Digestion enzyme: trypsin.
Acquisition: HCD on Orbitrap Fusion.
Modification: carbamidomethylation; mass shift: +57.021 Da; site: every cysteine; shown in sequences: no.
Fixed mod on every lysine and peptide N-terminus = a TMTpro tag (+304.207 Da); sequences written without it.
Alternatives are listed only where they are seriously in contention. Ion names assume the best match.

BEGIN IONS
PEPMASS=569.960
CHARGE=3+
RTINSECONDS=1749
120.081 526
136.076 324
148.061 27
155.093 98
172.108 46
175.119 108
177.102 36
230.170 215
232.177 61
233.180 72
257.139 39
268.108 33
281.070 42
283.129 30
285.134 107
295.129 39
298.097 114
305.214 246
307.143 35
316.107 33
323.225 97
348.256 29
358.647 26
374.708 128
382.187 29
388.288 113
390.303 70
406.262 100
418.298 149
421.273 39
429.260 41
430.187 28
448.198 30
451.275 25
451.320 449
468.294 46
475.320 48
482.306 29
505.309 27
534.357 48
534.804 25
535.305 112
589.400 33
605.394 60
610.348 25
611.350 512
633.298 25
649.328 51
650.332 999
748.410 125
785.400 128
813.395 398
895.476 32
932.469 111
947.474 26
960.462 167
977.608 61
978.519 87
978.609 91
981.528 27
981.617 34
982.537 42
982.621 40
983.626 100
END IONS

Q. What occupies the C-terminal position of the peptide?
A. Lysine, K.

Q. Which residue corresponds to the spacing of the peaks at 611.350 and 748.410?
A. Gap of 137.060 observed, consistent with residue mass 137.059 for histidine (H).

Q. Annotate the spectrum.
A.
  120.081 imm. F
  136.076 imm. Y
  257.139 internal FH-CO
  285.134 internal FH
  298.097 internal HC
  305.214 whole tag
  374.708 y3(2+)
  406.262 b1
  448.198 internal YFH
  451.320 y1
  535.305 b2
  611.350 y2
  650.332 b3
  748.410 y3
  785.400 a4
  813.395 b4
  895.476 y4
  932.469 a5
  960.462 b5

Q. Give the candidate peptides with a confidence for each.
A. TEDYFHCK (confidence 99%)

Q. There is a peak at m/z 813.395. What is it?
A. Peak at m/z 813.395, assigned b4: the first 4 residues (TEDY), charge 1+.